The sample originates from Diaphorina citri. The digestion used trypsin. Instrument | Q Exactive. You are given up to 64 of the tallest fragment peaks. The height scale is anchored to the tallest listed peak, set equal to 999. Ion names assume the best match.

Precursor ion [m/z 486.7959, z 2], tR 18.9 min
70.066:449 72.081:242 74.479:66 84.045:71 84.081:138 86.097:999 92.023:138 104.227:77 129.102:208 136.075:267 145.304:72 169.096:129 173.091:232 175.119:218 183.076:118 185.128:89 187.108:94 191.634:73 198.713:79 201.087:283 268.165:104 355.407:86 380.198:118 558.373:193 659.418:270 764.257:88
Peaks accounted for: 84.045 -> immonium E-H2O | 84.081 -> immonium K-NH3 | 86.097 -> immonium L/I | 173.091 -> a2+ | 175.119 -> y1+ | 183.076 -> b2-H2O+ | 185.128 -> internal AI | 201.087 -> b2+ | 558.373 -> y5+ | 659.418 -> y6+
Likeliest peptide: EAITAALKR
How sure: 99%
PTMs: none | Monoisotopic mass: 971.5764 Da | Cleavages seen: 4 of 8 | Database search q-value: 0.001 | Source protein: L-glutamate gamma-semialdehyde dehydrogenase (LOC103514504, A0A3Q0J968) | Location: 33-41 | Observed mass: 971.577 Da | Order taken from the database: E1-A2, A5-K8